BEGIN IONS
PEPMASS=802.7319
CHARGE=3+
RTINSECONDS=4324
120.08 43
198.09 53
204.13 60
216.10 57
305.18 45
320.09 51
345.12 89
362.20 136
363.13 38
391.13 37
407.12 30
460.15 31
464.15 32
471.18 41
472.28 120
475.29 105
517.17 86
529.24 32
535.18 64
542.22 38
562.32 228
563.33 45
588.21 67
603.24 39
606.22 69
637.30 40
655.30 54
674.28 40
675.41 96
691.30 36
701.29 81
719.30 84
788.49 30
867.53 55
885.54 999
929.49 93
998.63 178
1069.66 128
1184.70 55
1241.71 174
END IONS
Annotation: 472.28 = y4; 929.49 = y8; 529.24 = b5; 120.08 = F immonium
Peptide: SNNNVVTSSFEGQITDIQPLDK, 0.60; or none of these, 0.40
Neutral mass: 2405.174 Da

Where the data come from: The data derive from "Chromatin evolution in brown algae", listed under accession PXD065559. Sample conditions: organism: Undaria pinnatifida; medium: Provasoli enriched seawater; extract: acid-extracted histones, in-gel trypsin digest; method: Orbitrap Astral, data-dependent acquisition. The protease used was trypsin. The fragments were produced by HCD.